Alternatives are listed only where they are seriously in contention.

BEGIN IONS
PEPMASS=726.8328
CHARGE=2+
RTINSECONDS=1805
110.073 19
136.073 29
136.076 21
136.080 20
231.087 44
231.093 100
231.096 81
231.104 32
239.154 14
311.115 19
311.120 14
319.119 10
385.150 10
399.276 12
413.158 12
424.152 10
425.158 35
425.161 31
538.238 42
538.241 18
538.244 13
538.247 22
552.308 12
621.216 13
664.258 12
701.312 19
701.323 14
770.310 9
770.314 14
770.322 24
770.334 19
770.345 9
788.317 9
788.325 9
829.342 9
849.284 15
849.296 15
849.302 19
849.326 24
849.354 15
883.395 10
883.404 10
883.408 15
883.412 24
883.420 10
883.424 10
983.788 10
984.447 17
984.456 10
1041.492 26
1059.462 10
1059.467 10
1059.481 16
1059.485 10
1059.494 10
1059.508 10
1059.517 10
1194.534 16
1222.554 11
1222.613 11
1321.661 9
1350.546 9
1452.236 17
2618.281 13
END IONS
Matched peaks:
231.096  y2 +PD
311.115  b2 +(ac)-MH
425.161  b3 +N
538.244  b4 +L
701.312  b5 +Y
788.325  b6 +S
1059.494  b9 +ITG
1222.554  b10 +Y
770.334  b6-H2O
883.412  b7-H2O
984.456  b8-H2O
1041.492  b9-H2O
110.073  immonium H
136.076  immonium Y
Possible identities:
#1 (ac)-MHNLYSITGYPD, probability 0.99
Modified residues: acetylation on the N-terminus
Theoretical neutral mass: 1451.6391 Da
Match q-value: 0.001
Protein: C-type lectin domain family 17, member A (CLEC17A, Q6ZS10)
Residues: 1-12
Species: Homo sapiens
Order not shown by the fragments: M1-H2, I7-G9, P11-D12

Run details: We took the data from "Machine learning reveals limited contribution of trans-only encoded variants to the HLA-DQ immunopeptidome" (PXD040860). Derived from Homo sapiens. HLA-DQ-bound peptides were purified with an HLA-DQ-specific antibody from 16 HLA-homozygous B lymphoblastoid cell lines covering 14 frequent HLA-DQ molecules. The data were used to train and evaluate a peptide presentation predictor and to test whether trans-only HLA-DQ alpha/beta variants contribute to the HLA-DQ immunopeptidome. Each cell line's eluate was fractionated by reversed-phase HPLC, and each fraction was run separately. Conditions of this sample: run type: fraction series; strain: IHW09061; material: HLA-homozygous B lymphoblastoid cells; medium: RPMI with 15% fetal bovine serum and sodium pyruvate; extract: HLA-DQ-bound peptides (SPVL3 antibody affinity eluate); fraction: RP-HPLC fraction 23. Note that the peptides were measured with no protease digestion. The peptides were measured on TripleTOF 5600.